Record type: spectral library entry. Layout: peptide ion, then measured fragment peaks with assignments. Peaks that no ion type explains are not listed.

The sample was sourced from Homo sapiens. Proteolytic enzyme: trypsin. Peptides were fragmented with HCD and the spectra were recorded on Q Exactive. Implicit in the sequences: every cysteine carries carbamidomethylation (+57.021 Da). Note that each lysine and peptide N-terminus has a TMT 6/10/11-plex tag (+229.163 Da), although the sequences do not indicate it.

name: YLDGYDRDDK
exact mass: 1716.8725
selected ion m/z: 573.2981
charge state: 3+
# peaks
{136.076, 36} = Y immonium
{230.170, 100} = intact tag
{336.118, 2} = int(DGY)
{365.238, 15} = a1
{373.206, 8} = y4-NH3(2+)
{376.276, 44} = y1
{381.719, 36} = y4(2+)
{387.162, 3} = int(DRD)
{393.233, 31} = b1
{430.720, 2} = y5-NH3(2+)
{491.302, 24} = y2
{506.319, 16} = b2
{549.275, 57} = y7(2+)
{588.319, 2} = y3-H2O
{606.331, 25} = y3
{614.293, 3} = b8(2+)
{621.344, 65} = b3
{663.331, 7} = y9(2+)
{671.808, 17} = b9(2+)
{678.365, 40} = b4
{813.433, 7} = a5
{841.430, 10} = b5
{860.431, 8} = y5-NH3
{956.457, 12} = b6
How sure: 0.99

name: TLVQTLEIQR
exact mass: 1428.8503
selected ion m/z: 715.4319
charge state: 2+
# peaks
{158.092, 12} = y1-NH3
{175.119, 74} = y1
{197.129, 7} = int(TL-H2O)
{215.139, 16} = int(TL)
{228.134, 7} = int(VQ)
{230.170, 100} = intact tag
{242.150, 12} = int(IQ)
{243.134, 9} = int(LE)
{286.151, 22} = y2-NH3
{303.178, 15} = y2
{303.223, 29} = a1
{331.218, 71} = b1
{399.234, 9} = y3-NH3
{416.262, 45} = y3
{416.305, 16} = a2
{426.292, 9} = b2-H2O
{444.302, 65} = b2
{472.240, 8} = int(QTLE)
{515.375, 14} = a3
{543.371, 57} = b3
{545.304, 11} = y4
{658.389, 11} = y5
{671.430, 54} = b4
{706.427, 13} = parent-H2O(2+)
{754.466, 21} = b5-H2O
{759.437, 21} = y6
{772.477, 51} = b5
{867.546, 9} = b6-H2O
{870.473, 8} = y7-NH3
{885.562, 24} = b6
{887.496, 31} = y7
{986.558, 36} = y8
{1014.604, 62} = b7
{1099.646, 41} = y9
{1127.689, 11} = b8
How sure: 0.99

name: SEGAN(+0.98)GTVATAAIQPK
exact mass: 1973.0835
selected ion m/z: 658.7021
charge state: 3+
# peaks
{145.097, 2} = int(AT-CO)
{155.082, 4} = int(AT-H2O)
{173.092, 6} = int(AT)
{198.124, 2} = int(QP-CO)
{226.118, 4} = int(QP)
{230.170, 21} = intact tag
{237.168, 3} = y2(2+)
{242.150, 3} = int(IQ)
{244.129, 4} = int(ATA)
{315.166, 2} = int(ATAA)
{376.276, 29} = y1
{446.245, 5} = b2
{473.329, 100} = y2
{503.266, 5} = b3
{546.310, 2} = a4
{574.304, 9} = b4
{583.378, 10} = y3-H2O
{584.360, 16} = y3-NH3
{601.387, 10} = y3
{689.330, 18} = b5
{714.472, 5} = y4
{746.352, 14} = b6
{785.509, 5} = y5
{819.408, 3} = a7
{829.389, 36} = b7-H2O
{847.399, 39} = b7
{856.544, 3} = y6
{918.471, 4} = a8
{928.458, 3} = b8-H2O
{946.468, 13} = b8
{1017.505, 7} = b9
{1100.539, 5} = b10-H2O
{1118.552, 2} = b10
{1189.591, 3} = b11
{1260.623, 5} = b12
How sure: 0.99